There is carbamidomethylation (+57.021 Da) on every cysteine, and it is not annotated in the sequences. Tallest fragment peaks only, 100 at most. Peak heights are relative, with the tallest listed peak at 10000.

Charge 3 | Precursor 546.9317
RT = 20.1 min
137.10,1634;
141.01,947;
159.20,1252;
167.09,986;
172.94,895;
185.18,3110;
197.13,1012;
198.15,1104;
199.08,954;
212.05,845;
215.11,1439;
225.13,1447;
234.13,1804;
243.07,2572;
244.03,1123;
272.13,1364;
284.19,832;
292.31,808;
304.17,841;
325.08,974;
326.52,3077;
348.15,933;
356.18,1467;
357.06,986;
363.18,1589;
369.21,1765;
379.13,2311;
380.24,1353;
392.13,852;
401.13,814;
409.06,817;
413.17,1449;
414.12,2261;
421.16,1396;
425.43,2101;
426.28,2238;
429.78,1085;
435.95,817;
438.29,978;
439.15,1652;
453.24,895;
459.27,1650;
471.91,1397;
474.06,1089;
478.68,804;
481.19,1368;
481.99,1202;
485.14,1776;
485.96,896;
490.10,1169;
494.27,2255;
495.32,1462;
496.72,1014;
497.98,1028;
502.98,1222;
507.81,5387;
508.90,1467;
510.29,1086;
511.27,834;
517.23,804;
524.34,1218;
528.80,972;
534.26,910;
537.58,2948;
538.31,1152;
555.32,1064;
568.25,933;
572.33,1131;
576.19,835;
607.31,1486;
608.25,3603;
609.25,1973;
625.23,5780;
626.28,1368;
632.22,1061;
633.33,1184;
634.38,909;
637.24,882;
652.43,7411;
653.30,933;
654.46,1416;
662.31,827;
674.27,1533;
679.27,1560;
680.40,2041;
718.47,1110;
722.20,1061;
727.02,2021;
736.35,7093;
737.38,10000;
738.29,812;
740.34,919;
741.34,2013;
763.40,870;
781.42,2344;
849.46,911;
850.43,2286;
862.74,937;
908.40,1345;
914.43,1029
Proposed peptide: GEEGHDPK(+8)EPEQLR(+10) 99%
Formula: C55[13C]12H105N15[15N]6O26; Monoisotopic mass: 1637.7764 Da; Precursor error: -1.9 ppm; Bond coverage: 9 of 13; Organism: Homo sapiens; Residues whose order the peaks leave open: G1-E2, E3-H5, Q12-L13
Explained peaks:
- 167.09: y_1-H2O
- 185.18: y_1
- 426.28: y_3
- 429.78: b_8++
- 459.27: y_7++
- 494.27: b_9++
- 507.81: y_8++
- 510.29: b_5
- 538.31: y_4-NH3
- 555.32: y_4
- 607.31: b_11++ or b_6-H2O
- 625.23: b_6
- 626.28: b_6 isotope
- 652.43: y_5
- 653.30: y_5 isotope
- 662.31: y_11++ or b_12-H2O++
- 722.20: b_7
- 727.02: y_12++
- 763.40: y_6-H2O
- 781.42: y_6

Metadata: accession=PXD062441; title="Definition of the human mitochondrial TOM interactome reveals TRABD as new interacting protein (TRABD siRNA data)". The sample originates from Homo sapiens. Sample details: strain: HEK293 Flp-In T-REx; material: whole cell lysate; medium: SILAC DMEM high glucose with 10% dialyzed FBS; time: 72 h after siRNA transfection; silac mix: TRABD siRNA versus non-targeting siRNA. Cleavage enzyme: trypsin. Spectra were recorded on Orbitrap Ascend using HCD fragmentation. Fragment tolerance: 0.5 m/z.